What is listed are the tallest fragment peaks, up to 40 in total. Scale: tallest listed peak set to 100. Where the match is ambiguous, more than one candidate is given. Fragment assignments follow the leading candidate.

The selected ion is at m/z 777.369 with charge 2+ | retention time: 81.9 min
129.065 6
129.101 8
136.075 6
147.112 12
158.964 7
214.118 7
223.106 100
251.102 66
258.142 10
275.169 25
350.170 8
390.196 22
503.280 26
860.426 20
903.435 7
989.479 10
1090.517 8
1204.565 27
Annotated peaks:
147.112 → y1
275.169 → y2
390.196 → y3
503.280 → y4
860.426 → y7
989.479 → y8
1090.517 → y9
1204.565 → y10
251.102 → b2
350.170 → b3
129.101 → y1-H2O
258.142 → y2-NH3
223.106 → a2
214.118 → internal VN
136.075 → imm Y
Ranked matches:
* SYVNTEDEIIDQK (prob. 0.99)
Modifications: none
Calculated monoisotopic mass: 1552.7257 Da
Share of listed intensity explained: 95%
Protein: Myo-inositol transporter 2 (ITR2, P30606)
Precursor neutral mass: 1552.723 Da

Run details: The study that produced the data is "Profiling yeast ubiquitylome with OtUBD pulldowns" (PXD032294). The sample originates from Saccharomyces cerevisiae. Recorded for this sample: material: whole cell lysate, affinity pulldown eluate; medium: YPD; time: mid-exponential phase. Digestion of the proteins employed trypsin. The mass spectrometer used for acquisition was Q Exactive.